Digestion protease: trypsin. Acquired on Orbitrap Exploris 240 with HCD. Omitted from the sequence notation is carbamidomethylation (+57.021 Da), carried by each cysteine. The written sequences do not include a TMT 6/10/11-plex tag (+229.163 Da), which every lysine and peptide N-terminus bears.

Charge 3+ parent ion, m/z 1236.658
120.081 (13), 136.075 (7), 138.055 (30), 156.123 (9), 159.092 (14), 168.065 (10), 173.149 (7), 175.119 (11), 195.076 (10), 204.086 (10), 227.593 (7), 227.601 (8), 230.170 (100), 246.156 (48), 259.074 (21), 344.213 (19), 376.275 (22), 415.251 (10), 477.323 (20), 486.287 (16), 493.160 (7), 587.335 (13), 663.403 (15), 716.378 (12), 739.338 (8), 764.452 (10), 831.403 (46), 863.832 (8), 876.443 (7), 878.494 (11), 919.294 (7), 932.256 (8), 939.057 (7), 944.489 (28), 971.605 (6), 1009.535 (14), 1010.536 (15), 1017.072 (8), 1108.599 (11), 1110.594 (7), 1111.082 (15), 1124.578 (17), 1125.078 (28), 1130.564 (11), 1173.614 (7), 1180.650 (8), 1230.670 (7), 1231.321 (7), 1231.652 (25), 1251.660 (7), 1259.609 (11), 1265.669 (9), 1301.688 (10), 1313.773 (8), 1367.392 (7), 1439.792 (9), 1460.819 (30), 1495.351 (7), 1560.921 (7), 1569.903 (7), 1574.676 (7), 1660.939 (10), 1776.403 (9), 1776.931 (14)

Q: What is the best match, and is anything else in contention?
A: NAATEDLWESLESASGKPIAAVMNTWTK (confident, 99%)

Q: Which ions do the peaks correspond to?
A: 376.275 -> y1, 477.323 -> y2, 663.403 -> y3, 764.452 -> y4, 878.494 -> y5, 1009.535 -> y6, 1108.599 -> y7, 1460.819 -> y11, 344.213 -> b1, 415.251 -> b2, 486.287 -> b3, 587.335 -> b4, 716.378 -> b5, 831.403 -> b6, 944.489 -> b7, 1130.564 -> b8, 1259.609 -> b9, 1124.578 -> b17++, 159.092 -> Imm-W, 230.170 -> cleaved tag, 1010.536 -> y6 iso1, 1125.078 -> b17++ iso1